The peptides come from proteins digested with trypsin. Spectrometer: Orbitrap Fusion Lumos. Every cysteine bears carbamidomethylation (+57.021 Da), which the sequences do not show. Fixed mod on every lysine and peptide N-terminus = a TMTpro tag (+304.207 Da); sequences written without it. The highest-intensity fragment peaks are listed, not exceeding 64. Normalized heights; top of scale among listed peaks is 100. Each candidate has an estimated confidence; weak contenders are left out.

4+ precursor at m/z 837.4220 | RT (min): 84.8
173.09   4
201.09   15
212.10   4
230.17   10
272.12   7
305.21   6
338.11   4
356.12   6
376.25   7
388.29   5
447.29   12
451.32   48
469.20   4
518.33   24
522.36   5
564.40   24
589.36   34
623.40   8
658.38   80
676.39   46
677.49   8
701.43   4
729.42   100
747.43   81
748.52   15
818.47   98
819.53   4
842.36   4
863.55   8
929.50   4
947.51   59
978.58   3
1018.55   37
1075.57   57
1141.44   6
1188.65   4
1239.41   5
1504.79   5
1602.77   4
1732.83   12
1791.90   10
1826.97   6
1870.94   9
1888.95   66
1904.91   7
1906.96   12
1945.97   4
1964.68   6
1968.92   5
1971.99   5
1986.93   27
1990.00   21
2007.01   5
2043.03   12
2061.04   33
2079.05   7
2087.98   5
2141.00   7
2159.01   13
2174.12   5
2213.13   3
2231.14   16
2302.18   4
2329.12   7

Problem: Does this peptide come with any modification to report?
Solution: Yes. The peptide carries the following: phosphorylation on S22.

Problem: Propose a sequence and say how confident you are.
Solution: AAAASAAEAGIATPGTEGERDS[Phospho]DDALLK
Probability: 0.90
Could also be: AAAASAAEAGIAT[Phospho]PGTEGERDSDDALLK (prob. 0.05)
The doubt is over which residue is modified.

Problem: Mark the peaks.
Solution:
451.32 → y1
564.40 → y2
677.49 → y3
748.52 → y4
863.55 → y5
978.58 → y6
1602.77 → y11
1986.93 → y15
2087.98 → y16
2159.01 → y17
2329.12 → y19
376.25 → b1
447.29 → b2
518.33 → b3
589.36 → b4
676.39 → b5
747.43 → b6
818.47 → b7
947.51 → b8
1018.55 → b9
1075.57 → b10
1188.65 → b11
1504.79 → y11-H3PO4
1791.90 → y14-H3PO4
1888.95 → y15-H3PO4
1968.92 → y15-H2O
1990.00 → y16-H3PO4
2061.04 → y17-H3PO4
2141.00 → y17-H2O
2174.12 → y18-H3PO4
2231.14 → y19-H3PO4
2302.18 → y20-H3PO4
658.38 → b5-H2O
729.42 → b6-H2O
929.50 → b8-H2O
173.09 → int AT
201.09 → int AE
272.12 → int AAE
305.21 → tag ion

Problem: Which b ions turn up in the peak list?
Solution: b1, b2, b3, b4, b5, b6, b7, b8, b9, b10 and b11.

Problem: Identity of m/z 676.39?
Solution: m/z 676.39 is labelled b5, which refers to the first 5 residues (AAAAS), charge 1+.